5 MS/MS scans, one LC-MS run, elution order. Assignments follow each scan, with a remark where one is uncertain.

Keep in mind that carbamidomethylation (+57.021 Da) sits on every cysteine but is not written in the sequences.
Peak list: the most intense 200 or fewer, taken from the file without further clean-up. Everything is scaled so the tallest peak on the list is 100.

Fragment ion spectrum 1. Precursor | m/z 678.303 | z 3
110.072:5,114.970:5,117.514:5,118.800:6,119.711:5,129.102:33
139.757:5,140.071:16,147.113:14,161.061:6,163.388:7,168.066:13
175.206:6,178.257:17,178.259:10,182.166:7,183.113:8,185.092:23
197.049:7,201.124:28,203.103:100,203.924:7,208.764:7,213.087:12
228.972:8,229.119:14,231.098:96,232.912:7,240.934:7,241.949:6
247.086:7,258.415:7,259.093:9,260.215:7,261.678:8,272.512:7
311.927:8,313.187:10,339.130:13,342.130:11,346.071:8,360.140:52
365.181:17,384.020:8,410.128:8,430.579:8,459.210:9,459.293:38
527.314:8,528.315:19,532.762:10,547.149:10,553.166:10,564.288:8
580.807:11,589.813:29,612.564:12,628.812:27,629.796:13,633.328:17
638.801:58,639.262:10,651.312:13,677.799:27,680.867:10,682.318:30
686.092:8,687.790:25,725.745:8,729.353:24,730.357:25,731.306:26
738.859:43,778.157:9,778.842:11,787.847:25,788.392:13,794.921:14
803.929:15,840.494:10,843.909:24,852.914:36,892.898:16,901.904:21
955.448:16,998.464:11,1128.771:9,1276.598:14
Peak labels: 147.113 (y1 +K), 459.293 (y4 +PSK), 639.262 (y11^2+), 687.790 (y12^2+ +P), 731.306 (y13^2+ +S), 787.847 (y14^2+ +L), 901.904 (y16^2+ +EV), 231.098 (b2 +TE), 360.140 (b3 +E), 459.210 (b4 +V), 129.102 (y1-H2O), 528.315 (y5-H3PO4), 840.494 (y8-H3PO4), 532.762 (y10-H3PO4^2+), 1276.598 (y12-H3PO4), 638.801 (y12-H3PO4^2+), 682.318 (y13-H3PO4^2+), 738.859 (y14-H3PO4^2+), 778.842 (y14-H2O^2+), 788.392 (y15-H3PO4^2+), 852.914 (y16-H3PO4^2+), 892.898 (y16-H2O^2+), 213.087 (b2-H2O), 342.130 (b3-H2O), 203.103 (a2), 183.113 (int. LS-H2O), 185.092 (int. SP), 201.124 (int. LS), 229.119 (int. EV), 259.093 (int. EE), 313.187 (int. PSK)
Shortlist:
* TEEVLSPDGS(+79.97)PSKS(+79.97)PSKK (90%)
From protein: Gamma-adducin (Add3, Q9QYB5)
Organism: Mus musculus
Measured neutral mass: 2031.887 Da

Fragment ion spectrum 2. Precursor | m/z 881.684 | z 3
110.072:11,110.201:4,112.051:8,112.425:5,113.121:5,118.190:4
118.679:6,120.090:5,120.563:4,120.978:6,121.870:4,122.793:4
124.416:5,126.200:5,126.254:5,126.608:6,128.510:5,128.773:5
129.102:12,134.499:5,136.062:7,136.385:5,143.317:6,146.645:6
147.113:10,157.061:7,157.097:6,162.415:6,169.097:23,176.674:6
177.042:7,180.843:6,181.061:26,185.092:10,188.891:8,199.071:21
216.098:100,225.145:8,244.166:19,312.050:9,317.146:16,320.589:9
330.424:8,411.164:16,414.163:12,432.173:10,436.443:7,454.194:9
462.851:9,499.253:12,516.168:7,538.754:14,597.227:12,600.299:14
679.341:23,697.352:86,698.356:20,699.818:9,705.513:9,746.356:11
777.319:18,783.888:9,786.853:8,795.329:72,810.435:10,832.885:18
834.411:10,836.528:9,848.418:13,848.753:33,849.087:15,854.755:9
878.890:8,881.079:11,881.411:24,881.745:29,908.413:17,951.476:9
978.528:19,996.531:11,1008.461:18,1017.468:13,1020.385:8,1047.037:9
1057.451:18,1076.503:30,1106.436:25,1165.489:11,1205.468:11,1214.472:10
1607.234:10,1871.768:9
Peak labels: 147.113 (y1 +K), 244.166 (y2 +P), 411.164 (y3 +S(+79.97)), 597.227 (y5 +GE), 795.329 (y7 +PT), 908.413 (y8 +L), 1076.503 (y10 +PA), 538.754 (y10^2+), 1106.436 (y20^2+), 1214.472 (y22^2+ +TD), 216.098 (b2 +SQ), 317.146 (b3 +T), 432.173 (b4 +D), 129.102 (y1-H2O), 157.097 (y3-H3PO4^2+), 499.253 (y5-H3PO4), 600.299 (y6-H3PO4), 697.352 (y7-H3PO4), 777.319 (y7-H2O), 810.435 (y8-H3PO4), 978.528 (y10-H3PO4), 746.356 (y15-H3PO4^2+), 1057.451 (y20-H3PO4^2+), 1165.489 (y22-H3PO4^2+), 1205.468 (y22-H2O^2+), 199.071 (b2-NH3), 414.163 (b4-H2O), 169.097 (int. PA), 185.092 (int. SP), 110.072 (imm. H), 698.356 (y7-H3PO4 13C)
Shortlist:
* SQTDPCS(+79.97)PTHDSSSPALPTGES(+79.97)PK (65%)
* SQTDPCSPTHDSSS(+79.97)PALPTGES(+79.97)PK (15%)
* SQTDPCSPT(+79.97)HDSSSPALPTGES(+79.97)PK (10%)
* SQTDPCSPTHDS(+79.97)SSPALPTGES(+79.97)PK (5%)
From protein: Zinc finger protein 358 (Zfp358, E9Q8M1)
Organism: Mus musculus
Measured neutral mass: 2642.030 Da

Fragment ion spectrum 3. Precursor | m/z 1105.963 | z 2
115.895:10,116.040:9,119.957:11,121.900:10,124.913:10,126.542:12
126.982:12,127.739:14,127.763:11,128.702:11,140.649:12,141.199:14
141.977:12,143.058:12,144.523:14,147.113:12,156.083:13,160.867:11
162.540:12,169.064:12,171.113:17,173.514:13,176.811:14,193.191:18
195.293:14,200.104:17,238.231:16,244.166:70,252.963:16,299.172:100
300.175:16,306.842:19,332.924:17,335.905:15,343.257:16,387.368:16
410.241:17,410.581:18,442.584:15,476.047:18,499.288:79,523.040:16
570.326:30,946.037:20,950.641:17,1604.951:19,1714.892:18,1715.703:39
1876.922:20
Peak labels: 147.113 (y1 +K), 244.166 (y2 +P), 499.288 (y5 +PGT), 570.326 (y6 +A), 171.113 (b2 +VA), 299.172 (b3 +Q), 1715.703 (y16-H3PO4), 300.175 (b3 13C)
Shortlist:
* VAQVLS(+79.97)CEGEDEDEAPGTPK (90%)
From protein: DNA ligase 1 (Lig1, P37913)
Organism: Mus musculus
Measured neutral mass: 2209.911 Da

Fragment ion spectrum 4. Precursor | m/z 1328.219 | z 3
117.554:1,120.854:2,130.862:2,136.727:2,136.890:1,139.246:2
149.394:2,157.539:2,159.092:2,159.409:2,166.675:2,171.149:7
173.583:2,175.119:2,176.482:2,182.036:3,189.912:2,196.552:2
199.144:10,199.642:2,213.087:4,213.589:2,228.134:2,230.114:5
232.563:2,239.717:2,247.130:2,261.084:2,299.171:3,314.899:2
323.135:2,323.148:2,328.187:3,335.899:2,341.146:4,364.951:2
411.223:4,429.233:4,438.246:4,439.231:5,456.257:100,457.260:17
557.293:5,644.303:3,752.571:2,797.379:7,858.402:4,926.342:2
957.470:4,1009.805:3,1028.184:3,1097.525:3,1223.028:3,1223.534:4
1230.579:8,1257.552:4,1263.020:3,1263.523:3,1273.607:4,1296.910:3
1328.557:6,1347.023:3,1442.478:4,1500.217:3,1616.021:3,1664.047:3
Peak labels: 175.119 (y1 +R), 456.257 (y4 +PPS), 797.379 (y7 +PED), 199.144 (b2 +VV), 328.187 (b3 +E), 429.233 (b4 +T), 557.293 (b5 +Q), 858.402 (b7 +WD), 957.470 (b8 +V), 1273.607 (b12), 438.246 (y4-H2O), 439.231 (y4-NH3), 1263.020 (y22-H3PO4^2+), 411.223 (b4-H2O), 171.149 (a2), 213.087 (int. DP), 230.114 (int. TQ), 159.092 (imm. W), 457.260 (y4 13C), 1263.523 (y22-H3PO4^2+ 13C)
Shortlist:
* VVETQWDVSSAASPES(+79.97)PEECARPEEPAS(+79.97)PEDPPSR (50%)
* VVETQWDVSSAAS(+79.97)PESPEECARPEEPAS(+79.97)PEDPPSR (30%)
* other (20%)
Measured neutral mass: 3981.635 Da

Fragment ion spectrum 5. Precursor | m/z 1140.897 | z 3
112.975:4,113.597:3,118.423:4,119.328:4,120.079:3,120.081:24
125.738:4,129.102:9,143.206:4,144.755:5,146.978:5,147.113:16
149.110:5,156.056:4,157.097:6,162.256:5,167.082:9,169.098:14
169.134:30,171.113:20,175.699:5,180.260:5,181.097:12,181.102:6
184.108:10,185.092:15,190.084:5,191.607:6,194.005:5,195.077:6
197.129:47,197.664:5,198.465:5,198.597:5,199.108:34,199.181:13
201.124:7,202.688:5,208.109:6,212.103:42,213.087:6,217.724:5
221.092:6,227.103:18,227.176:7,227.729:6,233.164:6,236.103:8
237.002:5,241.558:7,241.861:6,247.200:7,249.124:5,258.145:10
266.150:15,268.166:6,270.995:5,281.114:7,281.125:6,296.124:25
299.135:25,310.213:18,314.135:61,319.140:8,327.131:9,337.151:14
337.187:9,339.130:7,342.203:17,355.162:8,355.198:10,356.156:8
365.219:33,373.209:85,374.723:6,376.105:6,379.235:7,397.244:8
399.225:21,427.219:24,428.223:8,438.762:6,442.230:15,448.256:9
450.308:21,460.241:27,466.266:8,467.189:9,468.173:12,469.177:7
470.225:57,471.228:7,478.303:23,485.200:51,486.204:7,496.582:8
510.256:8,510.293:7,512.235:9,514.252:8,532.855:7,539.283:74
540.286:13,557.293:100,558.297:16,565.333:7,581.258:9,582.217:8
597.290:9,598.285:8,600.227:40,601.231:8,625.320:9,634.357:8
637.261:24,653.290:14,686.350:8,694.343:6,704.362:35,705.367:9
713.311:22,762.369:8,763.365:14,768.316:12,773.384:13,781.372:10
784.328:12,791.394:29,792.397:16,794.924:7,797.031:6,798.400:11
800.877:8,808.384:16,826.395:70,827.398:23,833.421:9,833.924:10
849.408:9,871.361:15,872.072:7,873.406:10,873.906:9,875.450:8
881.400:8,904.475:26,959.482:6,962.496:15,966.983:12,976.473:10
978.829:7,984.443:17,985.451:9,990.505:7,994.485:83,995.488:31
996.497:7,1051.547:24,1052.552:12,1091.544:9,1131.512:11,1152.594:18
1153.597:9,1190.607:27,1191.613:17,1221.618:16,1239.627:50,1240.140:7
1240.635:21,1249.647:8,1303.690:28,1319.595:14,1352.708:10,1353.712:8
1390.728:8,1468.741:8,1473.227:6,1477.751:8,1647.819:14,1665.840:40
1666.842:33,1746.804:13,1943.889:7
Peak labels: 147.113 (y1 +K), 373.209 (y3 +PE), 460.241 (y4 +S), 557.293 (y5 +P), 704.362 (y6 +F), 791.394 (y7 +S), 904.475 (y8 +L), 1051.547 (y9 +F), 1152.594 (y10 +T), 1239.627 (y11 +S), 1352.708 (y12 +L), 1665.840 (y15 +PTD), 833.421 (y15^2+), 1943.889 (y17 +PT(+79.97)), 227.176 (b2 +IL), 342.203 (b3 +D), 826.395 (b8), 994.485 (b10 +PA), 1091.544 (b11 +P), 1190.607 (b12 +V), 1303.690 (b13 +L), 1390.728 (b14 +S), 1477.751 (b15 +S), 129.102 (y1-H2O), 258.145 (y2-H2O), 355.198 (y3-H2O), 442.230 (y4-H2O), 539.283 (y5-H2O), 686.350 (y6-H2O), 773.384 (y7-H2O), 1221.618 (y11-H2O), 1647.819 (y15-H2O), 966.983 (y18-H3PO4^2+), 808.384 (b8-H2O), 976.473 (b10-H2O), 199.181 (a2), 798.400 (a8), 157.097 (int. SP-CO), 167.082 (int. SP-H2O), 169.098 (int. PA), 169.134 (int. PV-CO), 171.113 (int. PT-CO), 181.097 (int. PT-H2O), 184.108 (int. PN-CO), 185.092 (int. SP), 197.129 (int. PV), 199.108 (int. PT), 201.124 (int. LS), 212.103 (int. PN), 213.087 (int. DP), 227.103 (int. EP), 249.124 (int. TF), 266.150 (int. PAP), 268.166 (int. APV), 281.125 (int. PNS-H2O), 296.124 (int. PTD-H2O), 299.135 (int. PNS), 310.213 (int. PVL), 314.135 (int. PTD), 327.131 (int. DPN), 355.162 (int. GEPA), 356.156 (int. PNSG), 365.219 (int. PAPV), 397.244 (int. PVLS), 427.219 (int. PTDL), 478.303 (int. PAPVL), 485.200 (int. PNSGE), 514.252 (int. PTDLS), 565.333 (int. PAPVLS), 120.081 (imm. F), 428.223 (int. PTDL 13C), 486.204 (int. PNSGE 13C), 540.286 (y5-H2O 13C), 558.297 (y5 13C), 705.367 (y6 13C), 792.397 (y7 13C), 827.398 (b8 13C), 833.924 (y15^2+ 13C), 995.488 (b10 13C), 996.497 (b10 13C2), 1052.552 (y9 13C), 1153.597 (y10 13C), 1191.613 (b12 13C), 1240.635 (y11 13C), 1353.712 (y12 13C), 1666.842 (y15 13C)
Shortlist:
* ILDPNSGEPAPVLSSPT(+79.97)PTDLSTFLSFPSPEK (70%)
* ILDPNSGEPAPVLSS(+79.97)PTPTDLSTFLSFPSPEK (15%)
From protein: Ran GTPase-activating protein 1 (Rangap1, P46061)
Organism: Mus musculus
Measured neutral mass: 3419.669 Da

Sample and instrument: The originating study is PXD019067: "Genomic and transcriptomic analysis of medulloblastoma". Species sampled: Mus musculus. The study asks how loss of the nuclear-envelope phosphatase CTDNEP1 drives MYC-amplified medulloblastoma. Label-free phosphoproteomics compared primary cerebellar neural progenitor cells from Ctdnep1 conditional knockout mice with control mice to find candidate CTDNEP1 substrates. Sample conditions: material: cerebellar neural progenitor cells (primary culture); extract: phosphopeptides. The peptides come from proteins digested with trypsin. Instrument used: LTQ Orbitrap Elite.